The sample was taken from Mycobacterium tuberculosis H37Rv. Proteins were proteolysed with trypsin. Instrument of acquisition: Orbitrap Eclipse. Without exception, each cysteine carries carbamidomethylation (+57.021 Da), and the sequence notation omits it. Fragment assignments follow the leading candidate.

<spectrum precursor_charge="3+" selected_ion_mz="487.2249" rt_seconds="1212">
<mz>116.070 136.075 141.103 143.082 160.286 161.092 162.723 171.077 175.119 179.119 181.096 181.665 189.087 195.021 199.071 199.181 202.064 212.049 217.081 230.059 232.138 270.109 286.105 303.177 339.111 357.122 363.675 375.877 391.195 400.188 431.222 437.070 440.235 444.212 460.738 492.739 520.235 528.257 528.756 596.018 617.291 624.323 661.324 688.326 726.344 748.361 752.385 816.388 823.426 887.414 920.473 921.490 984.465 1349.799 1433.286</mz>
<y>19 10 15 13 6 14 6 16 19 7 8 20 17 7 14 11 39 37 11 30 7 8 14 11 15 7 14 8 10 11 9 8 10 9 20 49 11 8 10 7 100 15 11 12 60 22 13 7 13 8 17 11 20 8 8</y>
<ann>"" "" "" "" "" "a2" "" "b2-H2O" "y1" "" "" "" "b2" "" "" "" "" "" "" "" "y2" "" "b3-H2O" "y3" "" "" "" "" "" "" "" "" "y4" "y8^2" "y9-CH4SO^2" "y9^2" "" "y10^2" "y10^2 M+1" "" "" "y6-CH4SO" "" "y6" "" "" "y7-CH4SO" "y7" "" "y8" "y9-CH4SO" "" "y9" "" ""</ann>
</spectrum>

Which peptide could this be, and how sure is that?
STDTAPAQTM(+15.99)HAGR
ID confidence: 99%